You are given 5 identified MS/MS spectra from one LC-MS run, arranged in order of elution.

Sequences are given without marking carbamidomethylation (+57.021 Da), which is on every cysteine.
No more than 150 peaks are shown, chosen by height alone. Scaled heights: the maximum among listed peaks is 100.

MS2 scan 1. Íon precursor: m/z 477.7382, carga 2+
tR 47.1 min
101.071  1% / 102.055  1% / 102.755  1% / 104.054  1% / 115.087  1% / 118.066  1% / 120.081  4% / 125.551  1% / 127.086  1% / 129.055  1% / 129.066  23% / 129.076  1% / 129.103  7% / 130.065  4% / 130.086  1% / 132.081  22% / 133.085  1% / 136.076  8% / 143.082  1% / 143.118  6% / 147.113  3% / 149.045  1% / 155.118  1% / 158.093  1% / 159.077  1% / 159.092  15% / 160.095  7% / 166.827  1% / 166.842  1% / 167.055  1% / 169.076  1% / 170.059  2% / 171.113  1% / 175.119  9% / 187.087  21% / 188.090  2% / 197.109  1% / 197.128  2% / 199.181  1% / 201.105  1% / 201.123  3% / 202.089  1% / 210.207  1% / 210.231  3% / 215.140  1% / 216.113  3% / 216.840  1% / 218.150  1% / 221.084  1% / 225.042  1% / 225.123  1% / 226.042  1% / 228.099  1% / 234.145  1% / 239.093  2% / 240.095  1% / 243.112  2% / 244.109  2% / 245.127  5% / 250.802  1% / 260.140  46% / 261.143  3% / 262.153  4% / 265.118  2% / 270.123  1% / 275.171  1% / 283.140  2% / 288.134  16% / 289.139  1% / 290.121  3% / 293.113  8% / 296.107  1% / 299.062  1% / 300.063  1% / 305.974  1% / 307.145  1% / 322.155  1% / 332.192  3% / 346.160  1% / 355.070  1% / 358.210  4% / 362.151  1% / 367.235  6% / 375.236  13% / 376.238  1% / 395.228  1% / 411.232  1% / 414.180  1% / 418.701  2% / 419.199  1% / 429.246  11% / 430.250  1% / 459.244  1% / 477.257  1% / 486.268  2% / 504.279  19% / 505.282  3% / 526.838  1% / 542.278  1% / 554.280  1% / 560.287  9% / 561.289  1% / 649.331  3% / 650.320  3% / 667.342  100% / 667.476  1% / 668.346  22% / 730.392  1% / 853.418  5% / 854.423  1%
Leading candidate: TWYEISR, 0.99
Assignments: 102.055 (imm(E)); 136.076 (imm(Y)); 158.093 (y1-NH3); 159.092 (imm(W)); 175.119 (y1); 201.123 (int. IS); 245.127 (y2-NH3); 260.140 (a2); 261.143 (a2 isotope); 262.153 (y2); 265.118 (int. YE-CO); 270.123 (b2-H2O); 288.134 (b2); 289.139 (b2 isotope); 293.113 (int. YE); 358.210 (y3-NH3); 375.236 (y3); 376.238 (y3 isotope); 418.701 (y6-NH3^2); 419.199 (y6-NH3^2 isotope); 486.268 (y4-H2O); 504.279 (y4); 505.282 (y4 isotope); 649.331 (y5-H2O); 650.320 (y5-NH3); 667.342 (y5); 668.346 (y5 isotope); 853.418 (y6); 854.423 (y6 isotope)

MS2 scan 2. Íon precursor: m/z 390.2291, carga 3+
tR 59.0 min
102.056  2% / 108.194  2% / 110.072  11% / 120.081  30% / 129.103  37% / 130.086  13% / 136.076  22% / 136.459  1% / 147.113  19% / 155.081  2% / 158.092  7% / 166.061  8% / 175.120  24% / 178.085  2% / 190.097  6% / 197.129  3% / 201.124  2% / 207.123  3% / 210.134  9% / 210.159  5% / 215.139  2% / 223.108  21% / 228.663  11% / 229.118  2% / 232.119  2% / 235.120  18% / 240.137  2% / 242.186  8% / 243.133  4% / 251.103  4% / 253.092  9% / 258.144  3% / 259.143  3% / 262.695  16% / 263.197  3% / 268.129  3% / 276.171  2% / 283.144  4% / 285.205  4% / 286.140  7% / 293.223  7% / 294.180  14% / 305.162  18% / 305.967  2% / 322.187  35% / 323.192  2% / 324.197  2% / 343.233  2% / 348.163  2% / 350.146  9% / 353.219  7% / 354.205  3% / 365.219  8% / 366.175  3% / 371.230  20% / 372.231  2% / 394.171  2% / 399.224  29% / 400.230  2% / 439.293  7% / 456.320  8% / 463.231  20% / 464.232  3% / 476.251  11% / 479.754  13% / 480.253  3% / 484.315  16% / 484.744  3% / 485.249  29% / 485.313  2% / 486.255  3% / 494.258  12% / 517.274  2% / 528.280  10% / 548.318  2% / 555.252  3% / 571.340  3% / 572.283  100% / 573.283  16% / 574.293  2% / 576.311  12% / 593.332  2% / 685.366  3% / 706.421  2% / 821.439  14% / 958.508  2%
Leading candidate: IKEIISYFR, 0.98
Assignments: 102.056 (imm(E)); 120.081 (imm(F)); 136.076 (imm(Y)); 158.092 (y1-NH3); 175.120 (y1); 201.124 (int. IS); 223.108 (int. SY-CO); 240.137 (int. KE-H2O); 242.186 (b2); 243.133 (y3^2); 251.103 (int. SY); 258.144 (int. KE); 305.162 (y2-NH3); 322.187 (y2); 323.192 (y2 isotope); 343.233 (a3); 353.219 (b3-H2O); 354.205 (b3-NH3); 371.230 (b3); 372.231 (b3 isotope); 456.320 (a4); 484.315 (b4); 485.249 (y3); 485.313 (b4 isotope); 486.255 (y3 isotope); 555.252 (y4-NH3); 572.283 (y4); 573.283 (y4 isotope); 685.366 (y5)
Likely co-fragmented peptide: LPHDLVEAFK (3+, m/z 390.22): 147.113 (y1); 294.180 (y2); 365.219 (y3); 463.231 (b4); 494.258 (y4); 576.311 (b5); 593.332 (y5); 821.439 (y7)

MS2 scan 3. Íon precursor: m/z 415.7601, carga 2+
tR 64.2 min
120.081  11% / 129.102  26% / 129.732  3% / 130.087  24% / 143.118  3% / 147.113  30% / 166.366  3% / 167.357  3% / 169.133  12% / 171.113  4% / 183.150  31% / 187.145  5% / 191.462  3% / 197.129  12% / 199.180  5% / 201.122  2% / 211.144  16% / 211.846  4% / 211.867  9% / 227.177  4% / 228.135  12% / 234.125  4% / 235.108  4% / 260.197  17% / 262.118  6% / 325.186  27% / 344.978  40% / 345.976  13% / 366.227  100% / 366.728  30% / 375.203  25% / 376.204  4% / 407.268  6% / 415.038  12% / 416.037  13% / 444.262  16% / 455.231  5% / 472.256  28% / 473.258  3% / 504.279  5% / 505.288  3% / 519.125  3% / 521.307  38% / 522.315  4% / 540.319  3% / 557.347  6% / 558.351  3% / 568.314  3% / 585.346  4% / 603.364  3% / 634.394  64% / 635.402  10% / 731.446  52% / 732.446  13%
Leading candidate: VPLNFLK, 0.99
Assignments: 120.081 (imm(F)); 129.102 (y1-H2O); 130.087 (y1-NH3); 147.113 (y1); 169.133 (a2); 183.150 (int. PL-CO); 197.129 (b2); 211.144 (int. PL); 228.135 (int. LN); 234.125 (int. NF-CO); 260.197 (y2); 262.118 (int. NF); 325.186 (int. PLN); 366.227 (y6^2); 366.728 (y6^2 isotope); 375.203 (int. LNF); 376.204 (int. LNF isotope); 407.268 (y3); 472.256 (int. PLNF); 473.258 (int. PLNF isotope); 504.279 (y4-NH3); 521.307 (y4); 522.315 (y4 isotope); 634.394 (y5); 635.402 (y5 isotope); 731.446 (y6); 732.446 (y6 isotope)

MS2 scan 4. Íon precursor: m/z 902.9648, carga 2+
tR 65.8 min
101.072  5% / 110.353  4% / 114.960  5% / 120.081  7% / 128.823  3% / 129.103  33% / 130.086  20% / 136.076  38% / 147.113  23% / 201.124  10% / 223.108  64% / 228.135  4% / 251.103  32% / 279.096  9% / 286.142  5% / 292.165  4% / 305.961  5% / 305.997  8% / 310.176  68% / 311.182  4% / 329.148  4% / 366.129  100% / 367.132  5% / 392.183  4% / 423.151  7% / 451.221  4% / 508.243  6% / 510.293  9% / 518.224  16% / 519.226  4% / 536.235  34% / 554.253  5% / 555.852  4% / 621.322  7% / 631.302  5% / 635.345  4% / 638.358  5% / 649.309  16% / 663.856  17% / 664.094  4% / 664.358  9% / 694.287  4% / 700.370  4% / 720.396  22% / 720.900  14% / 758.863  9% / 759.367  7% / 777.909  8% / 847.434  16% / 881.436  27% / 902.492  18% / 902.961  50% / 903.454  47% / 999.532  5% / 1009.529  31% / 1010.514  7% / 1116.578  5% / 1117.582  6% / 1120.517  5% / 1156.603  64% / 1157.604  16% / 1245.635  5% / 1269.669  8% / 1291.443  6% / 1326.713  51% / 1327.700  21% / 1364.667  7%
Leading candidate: SYDIGIFKNEQSIYK, 0.90
Assignments: 101.072 (imm(Q)); 120.081 (imm(F)); 129.103 (y1-H2O); 130.086 (y1-NH3); 136.076 (imm(Y)); 147.113 (y1); 201.124 (int. SI); 223.108 (a2); 251.103 (b2); 279.096 (int. YD); 286.142 (int. DIG); 292.165 (y2-H2O); 310.176 (y2); 311.182 (y2 isotope); 366.129 (b3); 367.132 (b3 isotope); 392.183 (int. YDI); 508.243 (a5); 510.293 (y4); 518.224 (b5-H2O); 519.226 (b5-H2O isotope); 536.235 (b5); 621.322 (y5-NH3); 631.302 (b6-H2O); 635.345 (y10^2); 638.358 (y5); 663.856 (y11^2); 664.358 (y11^2 isotope); 720.396 (y12^2); 720.900 (y12^2 isotope); 777.909 (y13^2); 881.436 (y7); 902.961 (parent^2); 903.454 (parent^2 isotope); 1009.529 (y8); 1156.603 (y9); 1157.604 (y9 isotope); 1269.669 (y10); 1326.713 (y11); 1364.667 (b12-H2O)

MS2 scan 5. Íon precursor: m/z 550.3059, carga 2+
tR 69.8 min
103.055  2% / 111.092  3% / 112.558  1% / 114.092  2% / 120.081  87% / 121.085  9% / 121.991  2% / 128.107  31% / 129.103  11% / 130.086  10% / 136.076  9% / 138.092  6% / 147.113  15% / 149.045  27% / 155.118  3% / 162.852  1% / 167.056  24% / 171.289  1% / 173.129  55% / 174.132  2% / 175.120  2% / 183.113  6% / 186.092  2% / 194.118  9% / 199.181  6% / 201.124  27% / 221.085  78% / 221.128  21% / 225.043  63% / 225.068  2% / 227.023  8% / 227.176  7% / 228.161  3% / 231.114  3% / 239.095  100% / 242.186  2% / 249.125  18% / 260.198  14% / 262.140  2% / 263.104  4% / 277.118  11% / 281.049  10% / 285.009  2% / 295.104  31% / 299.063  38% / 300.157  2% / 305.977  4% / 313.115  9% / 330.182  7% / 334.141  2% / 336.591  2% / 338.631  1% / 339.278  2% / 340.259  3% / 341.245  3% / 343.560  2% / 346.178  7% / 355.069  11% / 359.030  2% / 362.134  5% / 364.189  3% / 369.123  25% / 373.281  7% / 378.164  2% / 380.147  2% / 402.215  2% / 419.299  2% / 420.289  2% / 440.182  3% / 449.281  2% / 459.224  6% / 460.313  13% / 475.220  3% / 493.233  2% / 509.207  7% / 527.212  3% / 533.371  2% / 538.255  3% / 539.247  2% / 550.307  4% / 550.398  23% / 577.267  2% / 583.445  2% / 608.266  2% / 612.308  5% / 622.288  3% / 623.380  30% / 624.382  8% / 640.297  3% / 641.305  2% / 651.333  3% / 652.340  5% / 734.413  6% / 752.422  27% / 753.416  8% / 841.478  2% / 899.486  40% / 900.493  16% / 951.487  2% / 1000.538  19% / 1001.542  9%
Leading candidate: VTFEYSLIK, 0.99
Assignments: 120.081 (imm(F)); 121.085 (imm(F) isotope); 129.103 (y1-H2O); 130.086 (y1-NH3); 136.076 (imm(Y)); 147.113 (y1); 173.129 (a2); 174.132 (a2 isotope); 183.113 (b2-H2O); 201.124 (b2); 242.186 (y2-H2O); 260.198 (y2); 330.182 (b3-H2O); 346.178 (int. YSL-H2O); 362.134 (int. EYS-H2O); 364.189 (int. YSL); 373.281 (y3); 378.164 (int. TFE); 380.147 (int. EYS); 440.182 (int. FEY); 459.224 (b4-H2O); 460.313 (y4); 493.233 (int. EYSL); 527.212 (int. FEYS); 550.307 (parent^2); 612.308 (a5); 622.288 (b5-H2O); 623.380 (y5); 624.382 (y5 isotope); 640.297 (b5); 641.305 (b5 isotope); 734.413 (y6-H2O); 752.422 (y6); 899.486 (y7); 900.493 (y7 isotope); 1000.538 (y8); 1001.542 (y8 isotope)

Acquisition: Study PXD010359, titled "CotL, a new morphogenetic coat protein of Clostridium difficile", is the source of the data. Source organism: Clostridioides difficile 630. Conditions of this sample: strain: 630; material: spores; extract: total spore proteins, urea 8 M. Protease: trypsin. The peptide ions were fragmented by HCD; the mass spectrometer was Q Exactive HF.